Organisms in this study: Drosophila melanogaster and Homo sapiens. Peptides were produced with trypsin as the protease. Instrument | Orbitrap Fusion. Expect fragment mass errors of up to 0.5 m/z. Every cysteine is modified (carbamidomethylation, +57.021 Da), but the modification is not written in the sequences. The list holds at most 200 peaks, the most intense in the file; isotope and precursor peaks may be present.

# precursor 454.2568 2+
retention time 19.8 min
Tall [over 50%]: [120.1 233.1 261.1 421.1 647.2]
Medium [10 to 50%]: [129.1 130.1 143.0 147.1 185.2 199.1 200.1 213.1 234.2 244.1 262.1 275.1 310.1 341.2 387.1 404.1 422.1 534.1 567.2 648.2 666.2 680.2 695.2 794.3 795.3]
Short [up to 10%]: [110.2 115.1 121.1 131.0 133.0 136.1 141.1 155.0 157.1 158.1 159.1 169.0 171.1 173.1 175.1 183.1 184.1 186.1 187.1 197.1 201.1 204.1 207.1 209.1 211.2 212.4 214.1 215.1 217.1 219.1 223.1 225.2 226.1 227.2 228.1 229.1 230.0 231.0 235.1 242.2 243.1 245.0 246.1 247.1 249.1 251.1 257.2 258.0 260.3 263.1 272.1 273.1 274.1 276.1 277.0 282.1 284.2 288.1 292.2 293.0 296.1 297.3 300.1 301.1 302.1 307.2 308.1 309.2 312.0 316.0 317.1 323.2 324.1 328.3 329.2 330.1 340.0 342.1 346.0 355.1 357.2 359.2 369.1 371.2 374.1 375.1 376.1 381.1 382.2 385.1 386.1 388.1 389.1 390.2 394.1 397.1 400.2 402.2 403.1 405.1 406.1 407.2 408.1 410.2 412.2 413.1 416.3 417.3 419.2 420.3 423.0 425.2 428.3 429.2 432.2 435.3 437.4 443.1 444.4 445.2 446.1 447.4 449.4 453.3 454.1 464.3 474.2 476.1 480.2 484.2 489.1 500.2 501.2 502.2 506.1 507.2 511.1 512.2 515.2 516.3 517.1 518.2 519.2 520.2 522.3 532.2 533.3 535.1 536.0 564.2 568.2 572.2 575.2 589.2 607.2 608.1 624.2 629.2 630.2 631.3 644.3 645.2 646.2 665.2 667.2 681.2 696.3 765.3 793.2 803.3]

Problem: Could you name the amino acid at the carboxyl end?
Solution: Lysine, K.

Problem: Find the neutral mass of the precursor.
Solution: 906.499 Da, which is the difference m/z − 1.00728 multiplied by 2.

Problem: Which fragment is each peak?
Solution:
y1 +K: 147.1
y3 +CN: 421.1
y4 +I: 534.1
y5 +I: 647.2
y6 +F: 794.3
b3 +LFI: 374.1
y1-H2O: 129.1
a2: 233.1
y2 or b2: 261.1
F immonium: 120.1
y3+i: 422.1
y4+i: 535.1
y5+i: 648.2
y6+i: 795.3

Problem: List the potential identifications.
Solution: LFIICNK, confident, 99%

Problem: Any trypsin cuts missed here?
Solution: Missed sites: 0.